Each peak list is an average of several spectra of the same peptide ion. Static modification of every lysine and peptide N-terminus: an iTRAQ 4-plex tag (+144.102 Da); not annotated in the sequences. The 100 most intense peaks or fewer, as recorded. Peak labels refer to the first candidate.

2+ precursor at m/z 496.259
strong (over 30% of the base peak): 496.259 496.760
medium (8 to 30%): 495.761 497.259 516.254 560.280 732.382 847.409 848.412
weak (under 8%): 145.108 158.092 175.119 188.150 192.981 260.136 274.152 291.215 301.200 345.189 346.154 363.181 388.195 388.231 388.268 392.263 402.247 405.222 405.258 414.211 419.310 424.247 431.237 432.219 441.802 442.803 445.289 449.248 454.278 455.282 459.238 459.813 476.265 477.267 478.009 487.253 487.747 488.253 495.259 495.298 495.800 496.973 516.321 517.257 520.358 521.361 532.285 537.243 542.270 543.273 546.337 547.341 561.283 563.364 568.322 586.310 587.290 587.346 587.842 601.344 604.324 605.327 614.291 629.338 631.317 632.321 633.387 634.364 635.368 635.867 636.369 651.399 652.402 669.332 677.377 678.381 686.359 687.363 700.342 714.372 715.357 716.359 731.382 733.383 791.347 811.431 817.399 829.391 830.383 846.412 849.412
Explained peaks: y1 (175.12), y3 (363.18), y4 (476.27), y5 (604.32), y6 (732.38), b1 (260.14), b2 (388.20), b3 (516.25), b4 (629.34), b5 (686.36), b6 (817.40), y1-NH3 (158.09), y3-NH3 (346.15), y4-NH3 (459.24), y6-NH3 (715.36), b5-NH3 (669.33), a4 (601.34), parent-H2O++ (487.25), parent-NH3++ (487.75), parent++ (496.26), whole tag (145.11), y4 iso1 (477.27), parent-NH3++ iso1 (488.25), parent++ iso1 (496.76), parent++ iso2 (497.26), b3 iso1 (517.26), y5 iso1 (605.33), b5 iso1 (687.36), y6-NH3 iso1 (716.36), y6 iso1 (733.38)
Candidate peptides:
  DQQIGMR - very high, 99%
PTMs: only the fixed ones
Chemical formula: C37[13C]3H70N13[15N]O13S
Calculated monoisotopic mass: 990.5038 Da
Order taken from the database: none

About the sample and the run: The biological source of the sample is Plasmodium falciparum. Method used for fragmentation: HCD.